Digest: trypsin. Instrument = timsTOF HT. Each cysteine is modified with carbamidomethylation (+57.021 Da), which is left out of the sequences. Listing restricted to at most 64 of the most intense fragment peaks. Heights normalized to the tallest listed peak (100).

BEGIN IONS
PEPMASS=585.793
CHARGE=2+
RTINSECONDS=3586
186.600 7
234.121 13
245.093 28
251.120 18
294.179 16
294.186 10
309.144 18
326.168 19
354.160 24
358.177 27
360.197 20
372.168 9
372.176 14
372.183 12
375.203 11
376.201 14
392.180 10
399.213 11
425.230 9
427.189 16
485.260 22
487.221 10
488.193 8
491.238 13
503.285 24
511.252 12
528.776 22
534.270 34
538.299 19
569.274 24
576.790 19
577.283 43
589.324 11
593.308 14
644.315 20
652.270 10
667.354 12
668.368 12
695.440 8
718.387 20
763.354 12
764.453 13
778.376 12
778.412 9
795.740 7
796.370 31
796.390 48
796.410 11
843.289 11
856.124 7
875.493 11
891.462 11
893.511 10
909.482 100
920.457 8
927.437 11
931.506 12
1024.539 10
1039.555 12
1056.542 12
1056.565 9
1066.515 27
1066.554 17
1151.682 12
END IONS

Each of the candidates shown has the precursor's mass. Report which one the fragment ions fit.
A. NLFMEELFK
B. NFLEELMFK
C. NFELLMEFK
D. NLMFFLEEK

Answer: B

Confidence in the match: almost certain
What each peak is:
234.121: a2
245.093: b2-17
294.179: y2
358.177: b3-17
372.176: int(LEE)
375.203: b3
425.230: y3
485.260: int(LEEL)
487.221: b4-17
528.776: y8^2
538.299: y4
576.790: precursor-18^2
577.283: precursor-17^2
667.354: y5
778.376: y6-18
796.390: y6
891.462: y7-18
909.482: y7
1056.542: y8